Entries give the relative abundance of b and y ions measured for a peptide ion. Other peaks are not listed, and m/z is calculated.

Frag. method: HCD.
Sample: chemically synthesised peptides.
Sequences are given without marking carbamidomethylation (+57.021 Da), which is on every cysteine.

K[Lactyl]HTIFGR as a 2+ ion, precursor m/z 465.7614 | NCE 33
175.119 222 y1
232.140 43 y2
338.182 835 b2
365.703 300 y6^2+
379.209 166 y3
439.230 111 b3
492.293 291 y4
552.314 23 b4
593.341 999 y5
730.399 228 y6

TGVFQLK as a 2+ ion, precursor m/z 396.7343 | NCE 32
147.113 218 y1
159.076 566 b2
258.145 193 b3
260.197 369 y2
317.700 62 y5^2+
346.211 3 y6^2+
388.255 136 y3
405.213 31 b4
533.272 8 b5
535.324 999 y4
634.392 473 y5
646.356 3 b6
691.414 739 y6

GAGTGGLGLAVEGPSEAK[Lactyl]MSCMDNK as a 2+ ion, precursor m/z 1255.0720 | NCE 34
129.066 105 b2
147.113 117 y1
186.087 145 b3
261.156 929 y2
287.135 176 b4
376.183 448 y3
507.223 409 y4
514.262 160 b7
571.283 192 b8
684.367 260 b9
755.405 220 b10
854.473 149 b11
1526.628 999 y13

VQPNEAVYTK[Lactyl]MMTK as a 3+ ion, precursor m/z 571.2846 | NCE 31
147.113 526 y1
228.134 758 b2
248.160 194 y2
255.624 7 y4^2+
325.187 57 b3
379.201 417 y3
406.206 69 y6^2+
439.230 48 b4
487.738 71 y7^2+
510.241 620 y4
537.272 194 y8^2+
568.273 476 b5
637.312 12 y10^2+
639.310 435 b6
710.358 553 y5
732.847 10 b12^2+
738.378 320 b7
742.860 19 y12^2+
811.405 999 y6
901.441 201 b8
974.469 976 y7
1073.537 175 y8
1144.574 112 y9
1202.605 22 b10
1273.617 7 y10
1333.646 9 b11
1387.660 31 y11

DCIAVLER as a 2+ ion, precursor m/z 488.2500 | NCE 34
175.119 859 y1
276.065 537 b2
304.162 48 y2
389.149 92 b3
417.246 141 y3
516.314 239 y4
587.351 999 y5
700.435 593 y6

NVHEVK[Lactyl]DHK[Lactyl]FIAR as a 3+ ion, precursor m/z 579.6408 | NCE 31
175.119 436 y1
214.119 92 b2
246.156 211 y2
351.178 162 b3
359.240 102 y3
422.245 138 y6^2+
480.220 60 b4
506.309 631 y4
579.817 591 y8^2+
616.307 229 b9^2+
629.351 619 y9^2+
693.872 95 y10^2+
706.425 314 y5
746.383 173 b11^2+
762.402 999 y11^2+
843.484 47 y6
894.432 58 b7
958.510 39 y7
1031.490 18 b8
1158.627 14 y8
1257.695 241 y9

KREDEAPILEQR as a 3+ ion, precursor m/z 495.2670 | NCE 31
175.119 999 y1
265.140 19 b4^2+
273.156 57 y4^2+
285.203 10 b2
303.178 227 y2
329.661 36 b5^2+
365.180 273 b6^2+
378.224 541 y6^2+
413.706 300 b7^2+
413.743 37 y7^2+
414.246 12 b3
432.220 308 y3
470.248 137 b8^2+
529.273 126 b4
545.304 581 y4
655.341 25 b11^2+
658.315 78 b5
658.388 374 y5
678.349 10 y11^2+
729.353 382 b6
755.441 348 y6
939.489 73 b8

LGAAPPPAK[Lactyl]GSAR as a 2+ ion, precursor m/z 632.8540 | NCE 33
171.113 166 b2
175.119 56 y1
242.150 409 b3
313.187 62 b4
379.711 165 y7^2+
390.210 29 y4
410.240 25 b5
428.238 551 y8^2+
476.764 975 y9^2+
507.293 6 b6
512.283 12 y10^2+
590.326 27 y5
661.363 26 y6
758.416 291 y7
855.468 484 y8
952.521 999 y9
1023.558 42 y10
1094.595 11 y11

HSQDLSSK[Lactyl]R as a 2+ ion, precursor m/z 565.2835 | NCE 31
175.119 249 y1
225.098 826 b2
331.695 6 y5^2+
353.157 73 b3
375.235 51 y2
462.267 55 y3
468.184 171 b4
496.754 8 y8^2+
549.299 205 y4
581.268 60 b5
662.383 386 y5
668.300 34 b6
755.332 31 b7
777.410 295 y6
905.469 585 y7
955.448 27 b8
992.501 999 y8

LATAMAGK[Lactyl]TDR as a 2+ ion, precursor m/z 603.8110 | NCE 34
175.119 999 y1
185.128 568 b2
286.176 218 b3
357.213 220 b4
648.331 655 y5
719.368 915 y6
850.409 719 y7
921.446 350 y8
1022.494 471 y9
1093.531 169 y10

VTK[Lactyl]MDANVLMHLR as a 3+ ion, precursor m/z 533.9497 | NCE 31
175.119 645 y1
201.123 419 b2
213.135 89 y3^2+
278.655 80 y4^2+
288.203 297 y2
324.157 91 b5^2+
335.197 94 y5^2+
401.239 194 b3
425.262 632 y3
466.231 48 b8^2+
477.271 86 y8^2+
534.785 832 y9^2+
556.302 927 y4
600.305 465 y10^2+
647.307 126 b5
656.823 20 b11^2+
669.386 999 y5
700.363 296 y11^2+
718.344 84 b6
750.887 43 y12^2+
768.455 111 y6
832.387 169 b7
882.498 232 y7
931.455 106 b8
953.535 234 y8
1068.562 234 y9
1199.602 253 y10
1399.719 9 y11